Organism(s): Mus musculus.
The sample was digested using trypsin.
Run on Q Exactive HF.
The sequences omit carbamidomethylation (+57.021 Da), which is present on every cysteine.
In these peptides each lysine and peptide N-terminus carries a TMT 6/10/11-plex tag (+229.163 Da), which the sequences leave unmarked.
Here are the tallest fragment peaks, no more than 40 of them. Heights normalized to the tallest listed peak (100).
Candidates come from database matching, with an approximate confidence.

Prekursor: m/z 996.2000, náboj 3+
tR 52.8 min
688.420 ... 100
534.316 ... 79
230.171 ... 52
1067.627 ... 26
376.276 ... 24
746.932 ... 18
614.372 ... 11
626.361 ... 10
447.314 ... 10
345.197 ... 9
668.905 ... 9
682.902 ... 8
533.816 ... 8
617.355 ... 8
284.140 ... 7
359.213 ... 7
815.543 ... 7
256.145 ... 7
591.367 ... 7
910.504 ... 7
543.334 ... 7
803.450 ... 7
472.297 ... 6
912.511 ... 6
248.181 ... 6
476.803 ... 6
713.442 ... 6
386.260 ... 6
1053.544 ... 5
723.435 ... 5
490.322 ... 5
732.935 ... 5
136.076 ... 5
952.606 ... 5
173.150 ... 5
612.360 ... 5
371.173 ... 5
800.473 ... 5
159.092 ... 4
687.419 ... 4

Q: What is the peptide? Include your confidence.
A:
1) DIKHDPSLQPWSASYDPGSAK, 90%

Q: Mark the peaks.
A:
ion	m/z
y1	376.28
y2	447.31
y4	591.37
y5	688.42
y6	803.45
y8	1053.54
b1	345.20
b3	815.54
b4	952.61
b4++	476.80
b5	1067.63
b5++	534.32
b7++	626.36
b8++	682.90
b9++	746.93
b7-H2O++	617.36
internal PW-CO	256.15
internal PW	284.14
internal PWS	371.17
internal IKHD	723.44
imm Y	136.08
imm W	159.09
intact tag	230.17

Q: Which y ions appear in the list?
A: y1, y2, y4, y5, y6 and y8.

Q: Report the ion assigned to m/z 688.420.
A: At m/z 688.420: y5, corresponding to the last 5 residues (PGSAK), charge 1+.

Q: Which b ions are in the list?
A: b1, b3, b4, b5, b7, b8 and b9.